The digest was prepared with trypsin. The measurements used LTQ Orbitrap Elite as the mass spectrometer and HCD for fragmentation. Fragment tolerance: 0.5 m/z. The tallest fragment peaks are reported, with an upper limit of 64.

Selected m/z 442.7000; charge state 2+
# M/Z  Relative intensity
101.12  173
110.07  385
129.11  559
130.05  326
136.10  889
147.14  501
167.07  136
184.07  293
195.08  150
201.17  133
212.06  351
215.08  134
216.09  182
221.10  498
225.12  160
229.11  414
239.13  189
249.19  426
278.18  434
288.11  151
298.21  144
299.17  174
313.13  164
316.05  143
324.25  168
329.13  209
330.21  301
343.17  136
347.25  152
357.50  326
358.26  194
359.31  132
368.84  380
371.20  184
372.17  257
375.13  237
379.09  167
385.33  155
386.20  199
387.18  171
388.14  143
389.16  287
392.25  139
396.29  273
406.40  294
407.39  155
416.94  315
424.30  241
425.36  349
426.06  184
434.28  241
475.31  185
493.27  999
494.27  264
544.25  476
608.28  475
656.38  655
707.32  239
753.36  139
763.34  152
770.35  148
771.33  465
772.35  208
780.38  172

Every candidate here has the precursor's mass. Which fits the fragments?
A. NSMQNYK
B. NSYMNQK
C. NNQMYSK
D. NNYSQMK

D, peptide NNYSQMK. Matched ions (b and y): 4 for A, 4 for B, 7 for C and 10 for D.

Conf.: confident, 99%
Interpreted peaks: 493.27 = y4 | 136.10 = imm. Y | 656.38 = y5 | 129.11 = y1-H2O | 147.14 = y1 | 278.18 = y2 | 229.11 = b2 | 212.06 = b2-NH3 | 389.16 = y3-NH3 | 494.27 = y4 13C | 375.13 = b3-NH3 | 770.35 = y6 | 392.25 = b3 | 753.36 = y6-NH3 | 201.17 = a2